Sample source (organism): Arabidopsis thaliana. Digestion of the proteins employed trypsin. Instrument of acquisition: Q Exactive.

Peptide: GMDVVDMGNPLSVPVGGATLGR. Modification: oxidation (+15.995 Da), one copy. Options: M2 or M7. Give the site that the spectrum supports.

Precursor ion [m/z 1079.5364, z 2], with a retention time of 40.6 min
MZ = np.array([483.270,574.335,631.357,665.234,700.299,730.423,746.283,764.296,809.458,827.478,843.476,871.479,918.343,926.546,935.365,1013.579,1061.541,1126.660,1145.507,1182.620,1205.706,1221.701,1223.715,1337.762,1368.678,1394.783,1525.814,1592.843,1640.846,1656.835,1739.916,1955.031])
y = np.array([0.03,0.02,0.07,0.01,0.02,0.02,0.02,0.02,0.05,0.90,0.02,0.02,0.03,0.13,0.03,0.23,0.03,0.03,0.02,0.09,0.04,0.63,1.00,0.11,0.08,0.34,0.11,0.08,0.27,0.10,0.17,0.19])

The peptide is GM[+15.9949]DVVDMGNPLSVPVGGATLGR; the site is M2. y16 at 1525.814, y17 at 1640.846 and y18 at 1739.916 can be matched with the modification on M2, but not with it on M7.

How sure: 0.99
Identified fragments: 574.335 (y6); 631.357 (y7); 730.423 (y8); 827.478 (y9); 926.546 (y10); 1013.579 (y11); 1126.660 (y12); 1223.715 (y13); 1337.762 (y14); 1394.783 (y15); 1525.814 (y16); 1640.846 (y17); 1739.916 (y18); 764.296 (b7); 935.365 (b9); 1145.507 (b11); 809.458 (y9-H2O); 1205.706 (y13-H2O); 700.299 (b7-CH4SO); 746.283 (b7-H2O); 918.343 (b9-NH3)